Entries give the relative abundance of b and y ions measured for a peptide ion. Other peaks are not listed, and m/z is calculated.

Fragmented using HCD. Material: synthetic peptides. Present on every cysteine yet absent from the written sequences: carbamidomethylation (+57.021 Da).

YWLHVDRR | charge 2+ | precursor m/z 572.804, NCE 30
331.220, 100 <y2> | 814.388, 62 <b6> | 175.119, 56 <y1>
350.150, 43 <b2> | 398.233, 30 <y6^2> | 341.691, 24 <y5^2>
491.272, 20 <y7^2> | 970.489, 15 <b7> | 600.293, 14 <b4>
699.361, 11 <b5> | 682.374, 10 <y5> | 795.458, 6 <y6>
446.247, 5 <y3> | 545.315, 5 <y4> | 463.234, 4 <b3>

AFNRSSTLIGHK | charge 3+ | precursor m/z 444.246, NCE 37
341.193, 100 <y3> | 454.277, 78 <y4> | 284.172, 67 <y2>
764.369, 36 <b7> | 147.113, 32 <y1> | 556.812, 27 <y10^2>
567.361, 23 <y5> | 663.321, 23 <b6> | 630.346, 20 <y11^2>
489.257, 18 <b4> | 219.113, 17 <b2> | 877.453, 12 <b8>
668.409, 9 <y6> | 576.289, 9 <b5> | 227.642, 6 <y4^2>
842.473, 5 <y8> | 1047.558, 3 <b10> | 499.791, 3 <y9^2>
245.132, 2 <b4^2>

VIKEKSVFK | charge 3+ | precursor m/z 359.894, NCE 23
489.803, 100 <y8^2> | 433.261, 92 <y7^2> | 737.419, 23 <y6>
294.181, 10 <y2> | 480.282, 9 <y4> | 147.113, 9 <y1>
213.160, 7 <b2> | 608.377, 5 <y5> | 393.250, 3 <y3>
865.514, 3 <y7> | 470.297, 2 <b4> | 240.644, 2 <y4^2>
369.213, 2 <y6^2> | 299.700, 2 <b5^2> | 685.424, 2 <b6>
466.284, 1 <b8^2> | 598.392, 1 <b5> | 304.692, 1 <y5^2>
343.216, 1 <b6^2> | 392.750, 1 <b7^2> | 341.255, 1 <b3>

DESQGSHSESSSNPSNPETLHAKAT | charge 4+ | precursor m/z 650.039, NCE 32
633.328, 100 <y12^2> | 245.077, 82 <b2> | 484.264, 61 <y9^2>
967.521, 56 <y9> | 422.554, 37 <y12^3> | 527.294, 28 <y5>
541.285, 19 <y10^2> | 390.235, 16 <y4> | 319.198, 14 <y3>
1081.564, 12 <y10> | 741.425, 12 <y7> | 120.066, 11 <y1>
584.801, 10 <y11^2> | 332.109, 9 <b3> | 640.378, 9 <y6>
690.349, 8 <y13^2> | 741.280, 8 <b7> | 957.354, 8 <b9>
191.103, 7 <y2> | 1168.596, 7 <y11> | 479.181, 6 <b9^2>
1332.493, 5 <b13> | 1044.386, 5 <b10> | 785.027, 5 <y23^3>
460.167, 4 <b4> | 371.216, 4 <y7^2> | 1265.648, 4 <y12>
264.150, 4 <y5^2> | 870.468, 4 <y8> | 1218.451, 3 <b12>
1131.418, 3 <b11> | 522.697, 3 <b10^2>